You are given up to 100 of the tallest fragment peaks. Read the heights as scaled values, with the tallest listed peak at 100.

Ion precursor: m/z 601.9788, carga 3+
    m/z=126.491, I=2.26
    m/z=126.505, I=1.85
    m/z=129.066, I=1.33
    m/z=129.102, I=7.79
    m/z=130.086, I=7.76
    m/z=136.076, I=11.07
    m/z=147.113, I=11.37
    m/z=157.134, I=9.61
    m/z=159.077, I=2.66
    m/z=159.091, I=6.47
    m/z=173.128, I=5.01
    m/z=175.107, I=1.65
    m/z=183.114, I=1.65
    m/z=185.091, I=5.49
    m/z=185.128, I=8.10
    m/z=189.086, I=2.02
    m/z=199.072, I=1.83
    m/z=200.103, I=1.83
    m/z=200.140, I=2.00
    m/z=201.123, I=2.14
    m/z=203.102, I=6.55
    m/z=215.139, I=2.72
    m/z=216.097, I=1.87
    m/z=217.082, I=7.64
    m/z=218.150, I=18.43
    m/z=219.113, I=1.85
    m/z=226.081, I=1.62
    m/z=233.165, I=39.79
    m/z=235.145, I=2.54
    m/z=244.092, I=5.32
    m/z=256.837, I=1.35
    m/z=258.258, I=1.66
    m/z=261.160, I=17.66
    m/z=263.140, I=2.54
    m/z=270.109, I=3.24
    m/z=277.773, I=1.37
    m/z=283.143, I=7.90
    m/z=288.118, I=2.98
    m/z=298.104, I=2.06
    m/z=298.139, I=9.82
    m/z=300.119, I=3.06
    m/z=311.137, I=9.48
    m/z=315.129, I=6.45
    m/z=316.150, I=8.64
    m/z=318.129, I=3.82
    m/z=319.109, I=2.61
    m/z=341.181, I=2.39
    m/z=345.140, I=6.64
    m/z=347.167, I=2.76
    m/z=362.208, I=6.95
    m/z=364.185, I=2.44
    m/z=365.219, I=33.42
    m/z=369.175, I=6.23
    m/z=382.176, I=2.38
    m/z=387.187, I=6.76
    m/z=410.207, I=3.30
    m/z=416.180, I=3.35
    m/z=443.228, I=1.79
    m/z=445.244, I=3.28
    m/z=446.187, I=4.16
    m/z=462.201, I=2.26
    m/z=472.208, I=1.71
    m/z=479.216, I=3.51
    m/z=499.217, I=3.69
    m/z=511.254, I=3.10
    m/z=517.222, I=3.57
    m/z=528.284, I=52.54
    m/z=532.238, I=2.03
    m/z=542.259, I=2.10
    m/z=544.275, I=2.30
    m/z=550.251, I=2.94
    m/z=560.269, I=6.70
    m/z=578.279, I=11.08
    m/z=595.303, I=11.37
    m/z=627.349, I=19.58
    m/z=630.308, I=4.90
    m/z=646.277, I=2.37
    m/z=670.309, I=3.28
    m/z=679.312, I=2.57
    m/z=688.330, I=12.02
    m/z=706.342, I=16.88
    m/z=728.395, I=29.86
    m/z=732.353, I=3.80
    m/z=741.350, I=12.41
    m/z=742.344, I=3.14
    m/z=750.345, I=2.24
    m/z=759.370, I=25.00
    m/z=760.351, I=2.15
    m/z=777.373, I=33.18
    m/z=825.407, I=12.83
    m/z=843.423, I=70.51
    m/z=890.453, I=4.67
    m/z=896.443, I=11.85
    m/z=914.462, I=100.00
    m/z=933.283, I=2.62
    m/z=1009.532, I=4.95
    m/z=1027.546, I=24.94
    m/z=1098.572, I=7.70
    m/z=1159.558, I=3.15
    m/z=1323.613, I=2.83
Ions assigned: 147.11 y1, 218.15 y2, 365.22 y3, 183.11 y3(2+), 528.28 y4, 627.35 y5, 728.40 y6, 843.42 y7, 914.46 y8, 1027.55 y9, 1098.57 y10, 261.16 b2, 362.21 b3, 578.28 b5, 706.34 b6, 777.37 b7, 890.45 b8, 129.10 y1-H2O, 130.09 y1-NH3, 200.14 y2-H2O, 201.12 y2-NH3, 511.25 y4-NH3, 825.41 y7-H2O, 896.44 y8-H2O, 1009.53 y9-H2O, 445.24 b4-H2O, 560.27 b5-H2O, 688.33 b6-H2O, 759.37 b7-H2O, 760.35 b7-NH3, 1159.56 b11-H2O, 233.17 a2, 157.13 int. AL-CO, 175.11 int. TT-CO, 185.09 int. TT-H2O, 185.13 int. AL, 189.09 int. TD-CO, 199.07 int. TD-H2O, 200.10 int. QA, 203.10 int. TT, 215.14 int. LT, 216.10 int. DQ-CO, 217.08 int. TD, 219.11 int. FA, 235.15 int. VY-CO, 244.09 int. DQ, 263.14 int. VY, 270.11 int. ADT-H2O, 283.14 int. YF-CO, 288.12 int. ADT, 298.14 int. DTV-H2O, 300.12 int. TTD-H2O, 311.14 int. YF, 315.13 int. DQA, 316.15 int. DTV, 318.13 int. TTD, 345.14 int. TDQ, 364.19 int. TVY, 382.18 int. YFA, 387.19 int. ADTV, 410.21 int. VYF, 416.18 int. TDQA, 446.19 int. TTDQ, 479.22 int. DTVY, 136.08 imm(Y)
Best hit: FLTTDQALADTVYFAK - high, 99%
Modifications: none
Elemental formula: C84H126N18O26
Calculated mass: 1802.9091 Da
Precursor error: +3.0 ppm
Bonds covered: 13 of 15
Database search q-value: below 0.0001
Neutral mass: 1802.915 Da
Order not fixed by the main ion series: F1-L2, T4-D5

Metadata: Sample organism: Sordaria macrospora. Sample conditions: strain: R19027 (wild type); genotype: wild type; genome: PRJNA391581; material: mycelium; time: 7 days; medium: BMM liquid medium; method: trypsin digestion, pH 8. Cleaved with trypsin.